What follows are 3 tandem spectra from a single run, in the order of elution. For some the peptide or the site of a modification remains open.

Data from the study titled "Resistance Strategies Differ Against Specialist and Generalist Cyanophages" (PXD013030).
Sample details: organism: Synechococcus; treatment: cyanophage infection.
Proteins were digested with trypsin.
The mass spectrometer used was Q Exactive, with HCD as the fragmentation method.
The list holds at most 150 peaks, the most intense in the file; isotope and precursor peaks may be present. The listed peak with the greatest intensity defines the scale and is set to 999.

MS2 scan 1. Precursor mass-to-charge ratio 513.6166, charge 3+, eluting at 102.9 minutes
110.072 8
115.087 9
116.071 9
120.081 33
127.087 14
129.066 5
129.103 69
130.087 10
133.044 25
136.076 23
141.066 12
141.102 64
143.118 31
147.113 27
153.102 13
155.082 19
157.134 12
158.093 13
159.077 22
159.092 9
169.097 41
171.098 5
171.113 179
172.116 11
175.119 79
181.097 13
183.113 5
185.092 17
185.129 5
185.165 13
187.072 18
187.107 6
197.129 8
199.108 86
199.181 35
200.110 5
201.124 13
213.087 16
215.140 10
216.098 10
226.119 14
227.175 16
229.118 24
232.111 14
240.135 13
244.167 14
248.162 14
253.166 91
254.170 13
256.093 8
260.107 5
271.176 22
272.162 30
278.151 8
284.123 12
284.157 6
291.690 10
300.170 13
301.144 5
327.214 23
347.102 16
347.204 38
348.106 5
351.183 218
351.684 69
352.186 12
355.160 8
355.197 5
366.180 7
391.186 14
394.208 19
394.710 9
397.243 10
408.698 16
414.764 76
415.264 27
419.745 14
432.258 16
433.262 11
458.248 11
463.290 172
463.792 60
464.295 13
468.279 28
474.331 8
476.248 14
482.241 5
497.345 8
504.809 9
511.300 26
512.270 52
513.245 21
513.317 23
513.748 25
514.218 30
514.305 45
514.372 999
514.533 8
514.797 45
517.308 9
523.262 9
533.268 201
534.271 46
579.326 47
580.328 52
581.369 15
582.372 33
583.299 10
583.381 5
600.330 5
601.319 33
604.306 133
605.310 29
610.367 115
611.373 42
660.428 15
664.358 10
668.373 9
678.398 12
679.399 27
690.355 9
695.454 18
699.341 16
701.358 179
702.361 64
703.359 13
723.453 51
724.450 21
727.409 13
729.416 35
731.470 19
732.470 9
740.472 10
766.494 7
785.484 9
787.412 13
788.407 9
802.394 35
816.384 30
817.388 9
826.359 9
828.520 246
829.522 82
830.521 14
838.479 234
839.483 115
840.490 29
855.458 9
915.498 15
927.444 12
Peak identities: 175.119 y1 | 347.204 y3 | 476.248 y4 | 533.268 y5 | 604.306 y6 | 701.358 y7 | 351.183 y7++ | 816.384 y8 | 408.698 y8++ | 171.113 b1 | 327.214 b2 | 511.300 b4 | 610.367 b5 | 723.453 b6 | 838.479 b7 | 419.745 b7++ | 158.093 y1-NH3 | 143.118 a1 | 582.372 a5 | 695.454 a6 | 129.066 internal AG | 141.102 internal PA-CO | 159.077 internal GE-CO | 169.097 internal PA | 185.092 internal PS | 187.072 internal GE | 187.107 internal SV | 201.124 internal LD-CO | 213.087 internal DP | 226.119 internal PAG | 229.118 internal LD | 284.123 internal DPA | 355.160 internal PAGE | 397.243 internal PSVL | 512.270 internal PSVLD | 172.116 b1 iso1 | 351.684 y7++ iso1 | 352.186 y7++ iso2 | 534.271 y5 iso1 | 605.310 y6 iso1 | 611.373 b5 iso1 | 702.361 y7 iso1 | 703.359 y7 iso2 | 724.450 b6 iso1 | 817.388 y8 iso1 | 839.483 b7 iso1 | 840.490 b7 iso2
Likeliest peptide: [Carbamidomethyl]-LRPSVLDPAGEATR
Match probability: 0.60

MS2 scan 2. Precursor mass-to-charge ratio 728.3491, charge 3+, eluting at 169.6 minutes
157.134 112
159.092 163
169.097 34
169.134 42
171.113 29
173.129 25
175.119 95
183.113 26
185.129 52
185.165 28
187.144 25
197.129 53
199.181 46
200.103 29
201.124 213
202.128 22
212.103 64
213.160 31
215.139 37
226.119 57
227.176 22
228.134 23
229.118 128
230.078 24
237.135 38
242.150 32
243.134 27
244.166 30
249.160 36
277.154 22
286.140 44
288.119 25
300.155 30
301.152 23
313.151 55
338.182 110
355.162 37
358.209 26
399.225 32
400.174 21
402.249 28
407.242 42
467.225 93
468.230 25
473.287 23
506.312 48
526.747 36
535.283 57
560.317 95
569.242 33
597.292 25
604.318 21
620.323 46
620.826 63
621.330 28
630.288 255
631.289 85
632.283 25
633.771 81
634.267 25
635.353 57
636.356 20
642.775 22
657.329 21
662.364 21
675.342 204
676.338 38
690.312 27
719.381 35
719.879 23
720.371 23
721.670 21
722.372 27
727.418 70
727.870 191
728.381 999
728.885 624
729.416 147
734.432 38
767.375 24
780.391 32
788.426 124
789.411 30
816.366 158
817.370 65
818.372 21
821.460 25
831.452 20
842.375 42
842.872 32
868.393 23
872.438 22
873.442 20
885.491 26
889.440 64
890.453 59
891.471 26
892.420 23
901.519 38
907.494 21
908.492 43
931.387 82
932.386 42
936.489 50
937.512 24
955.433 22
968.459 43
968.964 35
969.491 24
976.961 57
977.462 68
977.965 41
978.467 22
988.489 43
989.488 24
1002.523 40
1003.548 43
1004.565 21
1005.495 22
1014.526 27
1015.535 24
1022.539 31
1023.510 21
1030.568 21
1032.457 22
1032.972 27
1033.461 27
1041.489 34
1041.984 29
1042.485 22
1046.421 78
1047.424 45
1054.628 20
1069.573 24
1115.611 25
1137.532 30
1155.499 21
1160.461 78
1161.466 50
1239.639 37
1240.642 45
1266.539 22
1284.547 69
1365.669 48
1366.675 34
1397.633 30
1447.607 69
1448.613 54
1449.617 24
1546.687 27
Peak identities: 175.119 y1 | 338.182 y2 | 467.225 y3 | 630.288 y4 | 816.366 y5 | 931.387 y6 | 1046.421 y7 | 1160.461 y8 | 1447.607 y11 | 1546.687 y12 | 842.375 y13++ | 976.961 y16++ | 1041.489 y17++ | 229.118 b2 | 286.140 b3 | 399.225 b4 | 635.353 b6 | 821.460 b8 | 908.492 b9 | 1365.669 b13 | 400.174 y5-NH3++ | 968.459 y16-NH3++ | 1032.972 y17-NH3++ | 1003.548 b10-H2O | 767.375 b14-H2O++ | 201.124 a2 | 721.670 p-H2O+++ | 171.113 internal GL | 185.165 internal LV-CO | 213.160 internal LV | 228.134 internal LN | 230.078 internal ND | 237.135 internal VH | 300.155 internal EGL | 407.242 internal GLVH | 159.092 Imm-W | 202.128 a2 iso1 | 468.230 y3 iso1 | 631.289 y4 iso1 | 636.356 b6 iso1 | 817.370 y5 iso1 | 818.372 y5 iso2 | 842.872 y13++ iso1 | 932.386 y6 iso1 | 968.964 y16-NH3++ iso1 | 977.462 y16++ iso1 | 977.965 y16++ iso2 | 978.467 y16++ iso3 | 1041.984 y17++ iso1 | 1042.485 y17++ iso2 | 1047.424 y7 iso1 | 1161.466 y8 iso1 | 1366.675 b13 iso1 | 1448.613 y11 iso1 | 1449.617 y11 iso2
Likeliest peptide: VEGLVHVSSLNDDWYEYR via the M+2 peak
Match probability: 0.99
Chemical formula: C98H141N25O32
Matched intensity: 37%
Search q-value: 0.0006
Order not shown by the fragments: none

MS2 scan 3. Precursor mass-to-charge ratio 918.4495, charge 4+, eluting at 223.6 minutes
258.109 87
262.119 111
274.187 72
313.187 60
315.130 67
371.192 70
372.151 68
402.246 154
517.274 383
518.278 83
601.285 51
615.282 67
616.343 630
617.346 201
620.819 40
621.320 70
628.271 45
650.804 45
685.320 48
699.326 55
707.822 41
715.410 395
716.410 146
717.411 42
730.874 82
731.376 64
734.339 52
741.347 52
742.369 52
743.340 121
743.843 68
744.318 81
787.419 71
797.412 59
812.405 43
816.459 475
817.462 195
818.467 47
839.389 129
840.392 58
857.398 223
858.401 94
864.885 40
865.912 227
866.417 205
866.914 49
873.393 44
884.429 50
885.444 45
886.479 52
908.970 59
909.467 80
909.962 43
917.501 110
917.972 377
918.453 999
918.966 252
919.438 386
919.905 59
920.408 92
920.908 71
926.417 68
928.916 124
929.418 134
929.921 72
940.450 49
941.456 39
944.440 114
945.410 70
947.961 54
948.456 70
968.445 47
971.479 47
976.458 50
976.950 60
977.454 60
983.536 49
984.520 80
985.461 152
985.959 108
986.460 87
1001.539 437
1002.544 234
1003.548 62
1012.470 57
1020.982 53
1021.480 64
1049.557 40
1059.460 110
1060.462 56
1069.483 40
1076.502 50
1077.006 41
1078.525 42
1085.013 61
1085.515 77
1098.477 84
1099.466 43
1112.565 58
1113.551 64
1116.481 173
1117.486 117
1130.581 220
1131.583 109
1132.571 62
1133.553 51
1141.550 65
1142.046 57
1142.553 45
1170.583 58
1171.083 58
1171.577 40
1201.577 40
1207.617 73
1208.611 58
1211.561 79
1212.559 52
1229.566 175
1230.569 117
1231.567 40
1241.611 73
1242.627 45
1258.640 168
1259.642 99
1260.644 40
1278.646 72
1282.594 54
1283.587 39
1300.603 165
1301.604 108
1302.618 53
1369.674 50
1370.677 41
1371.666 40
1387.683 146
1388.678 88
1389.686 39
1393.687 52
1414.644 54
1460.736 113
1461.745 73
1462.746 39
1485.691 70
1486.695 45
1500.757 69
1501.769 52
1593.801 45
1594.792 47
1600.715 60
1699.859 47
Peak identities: 274.187 y2 | 402.246 y3 | 517.274 y4 | 616.343 y5 | 715.410 y6 | 816.459 y7 | 1001.539 y9 | 1130.581 y10 | 1258.640 y11 | 1387.683 y12 | 1500.757 y13 | 1699.859 y15 | 744.318 b6 | 857.398 b7 | 944.440 b8 | 1059.460 b9 | 1116.481 b10 | 1229.566 b11 | 1300.603 b12 | 650.804 b12++ | 1414.644 b13 | 707.822 b13++ | 1485.691 b14 | 743.340 b14++ | 1600.715 b15 | 864.885 b16++ | 928.916 b17++ | 985.461 b18++ | 1020.982 b19++ | 1085.013 b20++ | 1141.550 b21++ | 983.536 y9-H2O | 984.520 y9-NH3 | 1112.565 y10-H2O | 1113.551 y10-NH3 | 1241.611 y11-NH3 | 620.819 y11-H2O++ | 1369.674 y12-H2O | 742.369 y13-NH3++ | 839.389 b7-H2O | 926.417 b8-H2O | 1098.477 b10-H2O | 1211.561 b11-H2O | 1282.594 b12-H2O | 734.339 b14-H2O++ | 920.408 b17-NH3++ | 976.458 b18-H2O++ | 1012.470 b19-NH3++ | 1076.502 b20-NH3++ | 1201.577 a11 | 258.109 internal EQ | 313.187 internal QLA | 315.130 internal ADQ | 371.192 internal QLE | 372.151 internal DQQ | 518.278 y4 iso1 | 617.346 y5 iso1 | 621.320 y11-H2O++ iso1 | 716.410 y6 iso1 | 717.411 y6 iso2 | 743.843 b14++ iso1 | 817.462 y7 iso1 | 818.467 y7 iso2 | 840.392 b7-H2O iso1 | 858.401 b7 iso1 | 920.908 b17-NH3++ iso1 | 929.418 b17++ iso1 | 929.921 b17++ iso2 | 985.959 b18++ iso1 | 986.460 b18++ iso2 | 1002.544 y9 iso1 | 1003.548 y9 iso2 | 1021.480 b19++ iso1 | 1060.462 b9 iso1 | 1077.006 b20-NH3++ iso1 | 1085.515 b20++ iso1 | 1117.486 b10 iso1 | 1131.583 y10 iso1 | 1142.046 b21++ iso1 | 1142.553 b21++ iso2 | 1212.559 b11-H2O iso1 | 1230.569 b11 iso1 | 1231.567 b11 iso2 | 1259.642 y11 iso1 | 1260.644 y11 iso2 | 1283.587 b12-H2O iso1 | 1301.604 b12 iso1 | 1302.618 b12 iso2 | 1370.677 y12-H2O iso1 | 1388.678 y12 iso1 | 1389.686 y12 iso2 | 1486.695 b14 iso1 | 1501.769 y13 iso1
Likeliest peptide: EEAEREISN[Deamidated]GIANADQQLAQLEQEGQTVVDQVR via the M+2 peak
Match probability: 0.90
Chemical formula: C150H246N46O61
Matched intensity: 65%
Order not shown by the fragments: E1-E6, G25-Q26, V32-R33